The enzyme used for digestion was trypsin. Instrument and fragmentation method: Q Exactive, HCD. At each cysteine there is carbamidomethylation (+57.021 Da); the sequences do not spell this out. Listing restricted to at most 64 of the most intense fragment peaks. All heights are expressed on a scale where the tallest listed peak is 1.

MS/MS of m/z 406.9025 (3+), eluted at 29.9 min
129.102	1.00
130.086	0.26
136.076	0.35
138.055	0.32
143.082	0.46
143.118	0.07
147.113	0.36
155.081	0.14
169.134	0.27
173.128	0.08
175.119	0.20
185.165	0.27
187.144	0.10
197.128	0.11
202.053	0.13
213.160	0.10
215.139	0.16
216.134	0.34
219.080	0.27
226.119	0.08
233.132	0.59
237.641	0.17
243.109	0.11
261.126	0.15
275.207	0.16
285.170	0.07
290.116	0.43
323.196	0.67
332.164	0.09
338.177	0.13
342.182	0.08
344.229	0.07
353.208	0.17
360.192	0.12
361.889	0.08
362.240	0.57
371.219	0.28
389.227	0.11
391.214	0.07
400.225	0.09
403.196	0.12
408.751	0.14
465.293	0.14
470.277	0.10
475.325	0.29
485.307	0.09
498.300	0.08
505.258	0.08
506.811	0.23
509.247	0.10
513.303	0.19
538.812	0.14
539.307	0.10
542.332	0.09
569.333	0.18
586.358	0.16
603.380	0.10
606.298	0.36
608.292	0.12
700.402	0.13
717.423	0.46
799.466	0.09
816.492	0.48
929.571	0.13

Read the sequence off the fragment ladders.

The precursor is at m/z 406.9025, its charge is 3+, and its neutral mass is 1217.686 Da.

y ladder, read from the C-terminal end, beginning with water plus a proton (19.018):
y1 147.113: +128.095 = K
y2 275.207: +128.094 = K
y3 362.240: +87.033 = S
y4 475.325: +113.085 = L/I
y5 603.380: +128.055 = Q
y6 717.423: +114.043 = N
y7 816.492: +99.069 = V
y8 929.571: +113.079 = L/I
Final y -> MH+: 289.12 = an unassigned stretch

b-ion ladder, read starting at the N-terminus, from a single proton (1.007):
b2 143.082: +142.075 = a mass that would fit A + A
b3 290.116: +147.034 = M(+15.99)
b4 403.196: +113.080 = L/I

Sequence with mass gaps: {142.075}M[+15.9949]LVNQLSKK. L = Leu or Ile.

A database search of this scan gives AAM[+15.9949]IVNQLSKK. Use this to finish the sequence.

142.075 Da is AA, whose residues add up to 142.074.
Calculated mass 1217.680 Da; observed 1217.686 Da.

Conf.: confident, 99%
Peak labels: y1 at 147.113 | y2 at 275.207 | y3 at 362.240 | y4 at 475.325 | y5 at 603.380 | y6 at 717.423 | y7 at 816.492 | y7 2+ at 408.751 | y8 at 929.571 | y8 2+ at 465.293 | y9 2+ at 538.812 | b2 at 143.082 | b3 at 290.116 | b4 at 403.196 | y1-H2O at 129.102 | y1-NH3 at 130.086 | y3-H2O at 344.229 | y5-NH3 at 586.358 | y6-NH3 at 700.402 | y7-NH3 at 799.466 | y9-CH4SO 2+ at 506.811 | b3-CH4SO at 226.119 | int AM[+15.9949]I at 332.164 | int M[+15.9949]IV at 360.192